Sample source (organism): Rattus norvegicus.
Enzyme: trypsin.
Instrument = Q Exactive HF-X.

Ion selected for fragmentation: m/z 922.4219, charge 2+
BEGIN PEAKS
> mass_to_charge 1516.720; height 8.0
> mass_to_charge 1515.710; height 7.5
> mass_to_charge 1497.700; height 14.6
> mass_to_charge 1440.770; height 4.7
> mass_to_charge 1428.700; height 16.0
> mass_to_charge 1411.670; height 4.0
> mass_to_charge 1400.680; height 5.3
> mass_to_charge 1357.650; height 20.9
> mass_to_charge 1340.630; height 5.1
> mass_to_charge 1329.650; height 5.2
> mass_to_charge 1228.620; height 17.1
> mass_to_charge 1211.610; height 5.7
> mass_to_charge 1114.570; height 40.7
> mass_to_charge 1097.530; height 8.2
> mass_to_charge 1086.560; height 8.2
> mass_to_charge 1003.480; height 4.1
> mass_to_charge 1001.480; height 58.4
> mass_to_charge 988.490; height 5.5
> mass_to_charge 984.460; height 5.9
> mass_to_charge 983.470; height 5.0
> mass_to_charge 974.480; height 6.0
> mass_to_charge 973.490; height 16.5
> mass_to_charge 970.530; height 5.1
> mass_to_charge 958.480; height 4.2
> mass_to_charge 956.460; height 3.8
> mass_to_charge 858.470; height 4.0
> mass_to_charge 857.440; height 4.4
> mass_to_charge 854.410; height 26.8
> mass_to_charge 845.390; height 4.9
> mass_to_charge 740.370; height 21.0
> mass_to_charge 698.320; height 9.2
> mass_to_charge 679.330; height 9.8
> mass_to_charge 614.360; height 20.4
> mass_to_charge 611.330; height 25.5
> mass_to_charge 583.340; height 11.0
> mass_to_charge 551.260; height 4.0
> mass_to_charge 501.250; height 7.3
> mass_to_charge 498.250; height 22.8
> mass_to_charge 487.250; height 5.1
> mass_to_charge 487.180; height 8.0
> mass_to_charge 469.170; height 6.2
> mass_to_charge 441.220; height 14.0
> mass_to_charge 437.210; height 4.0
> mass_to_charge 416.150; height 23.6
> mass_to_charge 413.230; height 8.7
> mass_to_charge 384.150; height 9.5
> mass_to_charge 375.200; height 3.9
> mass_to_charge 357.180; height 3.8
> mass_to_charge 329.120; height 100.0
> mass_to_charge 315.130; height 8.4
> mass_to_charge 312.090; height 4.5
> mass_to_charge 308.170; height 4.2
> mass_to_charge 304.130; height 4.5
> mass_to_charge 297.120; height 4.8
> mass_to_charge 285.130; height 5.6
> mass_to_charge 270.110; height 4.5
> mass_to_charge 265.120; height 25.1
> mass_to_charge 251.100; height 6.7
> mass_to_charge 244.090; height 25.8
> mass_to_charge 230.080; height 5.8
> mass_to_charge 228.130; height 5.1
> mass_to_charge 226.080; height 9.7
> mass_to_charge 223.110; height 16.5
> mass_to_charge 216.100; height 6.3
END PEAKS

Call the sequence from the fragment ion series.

The precursor's neutral mass is 1842.829 Da, given m/z 922.4219 and charge 2+.

Here is the y series, read from the C-terminus and starting from water plus a proton (19.018):
y2 329.120: +310.102 = a gap that could be M(+15.99) + Y
y3 416.150: +87.030 = S
y4 487.180: +71.030 = A
Spacing between the final y ion and MH+: 1356.66 = a gap, left open

b series | from N-terminus | start H+ (1.007):
b? 441.220: +440.213 = a gap, left open
b? 498.250: +57.030 = G
b? 611.330: +113.080 = L/I
b? 740.370: +129.040 = E
b? 854.410: +114.040 = N
b? 1001.480: +147.070 = F
b? 1114.570: +113.090 = L/I
b? 1228.620: +114.050 = N
b? 1357.650: +129.030 = E
b? 1428.700: +71.050 = A
The last b ion falls 397.13 short of MH+ minus water, which corresponds to a gap, left open

Combined: <440.213>GLENFLNEAS<310.102>. These steps give only the mass of each gap. Any L could be I.

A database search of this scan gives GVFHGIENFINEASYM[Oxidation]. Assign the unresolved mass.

The gap of 440.213 is GVFH, calculated 440.217.
The gap of 310.102 is YM[Oxidation], calculated 310.099.
Whole peptide: calculated 1842.825 Da, measured 1842.829.

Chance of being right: 99%
Annotated peaks:
329.120 y(2)
416.150 y(3)
487.180 y(4)
441.220 b(4)
498.250 b(5)
611.330 b(6)
740.370 b(7)
854.410 b(8)
1001.480 b(9)
501.250 b(9)²⁺
1114.570 b(10)
1228.620 b(11)
1357.650 b(12)
679.330 b(12)²⁺
1428.700 b(13)
1515.710 b(14)
265.120 y(2)-CH4SO
469.170 y(4)-H2O
983.470 b(9)-H2O
984.460 b(9)-NH3
1097.530 b(10)-NH3
1340.630 b(12)-NH3
1411.670 b(13)-NH3
1497.700 b(14)-H2O
413.230 a(4)
973.490 a(9)
1329.650 a(12)
297.120 int(NEA-H2O)
308.170 int(HGI)
315.130 int(NEA)
375.200 int(NFI)
1516.720 b(14) M+1